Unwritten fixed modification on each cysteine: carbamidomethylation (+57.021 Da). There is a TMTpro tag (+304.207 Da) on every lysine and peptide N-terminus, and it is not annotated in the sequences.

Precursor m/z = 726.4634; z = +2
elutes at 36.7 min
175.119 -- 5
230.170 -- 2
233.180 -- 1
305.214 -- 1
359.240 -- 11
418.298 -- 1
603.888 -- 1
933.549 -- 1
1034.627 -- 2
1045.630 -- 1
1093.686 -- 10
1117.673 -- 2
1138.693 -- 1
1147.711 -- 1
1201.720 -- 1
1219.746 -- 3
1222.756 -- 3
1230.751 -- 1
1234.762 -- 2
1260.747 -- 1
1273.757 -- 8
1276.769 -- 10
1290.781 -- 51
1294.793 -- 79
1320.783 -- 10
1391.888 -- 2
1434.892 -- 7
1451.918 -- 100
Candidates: {"LKQDIAR": "90%"}
Formula: C52[13C]14H116N14[15N]4O17
Theoretical neutral mass: 1450.9117 Da
Mass error: +0.4 ppm
Bonds covered: 4 of 6
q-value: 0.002
Protein match: Microtubule-actin cross-linking factor 1 (Macf1, D3ZHV2)
Location: 2091-2097
Observed mass: 1450.912 Da
Residues the ladder does not order: K2-D4
Interpreted peaks: {"175.119": "y1", "305.214": "tag ion", "359.240": "y3", "418.298": "b1", "603.888": "b5^2+", "1034.627": "y6", "1093.686": "b4", "1451.918": "precursor"}

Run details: Organism of origin: Rattus norvegicus. Sample conditions: material: hippocampus; time: aged (70 weeks old at start); tmt mix: ethanol gavage and water gavage rats; fraction: 13. Digestion enzyme: trypsin. Instrument of acquisition: Q Exactive HF.